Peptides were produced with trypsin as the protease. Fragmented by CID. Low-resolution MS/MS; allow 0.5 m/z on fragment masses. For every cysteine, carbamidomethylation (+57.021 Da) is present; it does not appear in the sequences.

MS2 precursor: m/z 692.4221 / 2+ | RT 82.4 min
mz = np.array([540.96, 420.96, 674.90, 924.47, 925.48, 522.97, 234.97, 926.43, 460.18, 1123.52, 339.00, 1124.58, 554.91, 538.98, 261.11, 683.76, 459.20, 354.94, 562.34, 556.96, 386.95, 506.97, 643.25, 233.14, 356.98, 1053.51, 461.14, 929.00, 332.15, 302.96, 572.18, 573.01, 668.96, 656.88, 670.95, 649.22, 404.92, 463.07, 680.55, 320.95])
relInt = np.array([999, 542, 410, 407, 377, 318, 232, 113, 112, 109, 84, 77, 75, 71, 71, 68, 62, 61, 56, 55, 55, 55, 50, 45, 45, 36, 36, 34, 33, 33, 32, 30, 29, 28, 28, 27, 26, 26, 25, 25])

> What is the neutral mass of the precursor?
Take the m/z, subtract 1.00728, multiply what remains by 2, and you get 1382.830 Da.

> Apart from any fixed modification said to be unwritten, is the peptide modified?
None.

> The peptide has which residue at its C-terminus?
K (lysine).

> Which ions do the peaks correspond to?
y4 = 459.20; y5 +I = 572.18; y6 +A = 643.25; y9 +PAL = 924.47; y11 +AQ = 1123.52; y11 2+ = 562.34; b2 +FI = 261.11; b3 +A = 332.15; b4 +Q = 460.18; a2 = 233.14; b4 13C = 461.14; y11 13C = 1124.58

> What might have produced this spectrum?
1) FIAQPALAIALQK - almost certain